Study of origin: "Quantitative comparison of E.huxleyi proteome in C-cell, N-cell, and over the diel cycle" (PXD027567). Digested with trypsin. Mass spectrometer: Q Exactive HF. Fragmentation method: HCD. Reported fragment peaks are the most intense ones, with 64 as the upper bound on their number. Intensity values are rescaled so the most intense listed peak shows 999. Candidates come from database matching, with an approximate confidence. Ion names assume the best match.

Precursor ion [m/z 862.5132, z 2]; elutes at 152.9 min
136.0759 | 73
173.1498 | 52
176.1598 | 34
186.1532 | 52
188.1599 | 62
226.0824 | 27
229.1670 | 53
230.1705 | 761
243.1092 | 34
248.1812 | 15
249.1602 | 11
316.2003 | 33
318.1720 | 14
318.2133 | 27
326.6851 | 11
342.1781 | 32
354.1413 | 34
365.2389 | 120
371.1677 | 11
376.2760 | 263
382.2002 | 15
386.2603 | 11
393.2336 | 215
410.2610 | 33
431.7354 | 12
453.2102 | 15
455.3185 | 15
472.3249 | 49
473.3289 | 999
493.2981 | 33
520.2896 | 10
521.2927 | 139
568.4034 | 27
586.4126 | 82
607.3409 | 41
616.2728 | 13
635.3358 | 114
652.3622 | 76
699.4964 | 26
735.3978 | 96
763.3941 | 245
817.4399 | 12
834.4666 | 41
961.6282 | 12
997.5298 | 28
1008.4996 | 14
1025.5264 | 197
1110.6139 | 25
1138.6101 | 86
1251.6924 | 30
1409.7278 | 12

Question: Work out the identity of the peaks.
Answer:
| m/z | ion |
|---|---|
| 473.3289 | y2 |
| 230.1705 | intact tag |
| 376.2760 | y1 |
| 763.3941 | b4 |
| 393.2336 | b1 |
| 1025.5264 | b6 |
| 521.2927 | b2 |
| 365.2389 | a1 |
| 635.3358 | b3 |
| 735.3978 | a4 |
| 1138.6101 | b7 |
| 586.4126 | y3 |
| 136.0759 | imm. Y |
| 607.3409 | a3 |
| 243.1092 | internal QN |
| 493.2981 | a2 |
| 342.1781 | internal NQV |
| 1251.6924 | b8 |
| 997.5298 | a6 |
| 568.4034 | y3-H2O |
| 699.4964 | y4 |
| 1110.6139 | a7 |
| 455.3185 | y2-H2O |
| 1008.4996 | b6-NH3 |
| 961.6282 | y6 |
| 371.1677 | internal QNQ |

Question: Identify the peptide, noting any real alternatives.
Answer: [TMT6plex]-YQNQVYLLPK[TMT6plex] [very high, 99%]

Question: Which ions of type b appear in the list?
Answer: b1, b2, b3, b4, b6, b7 and b8.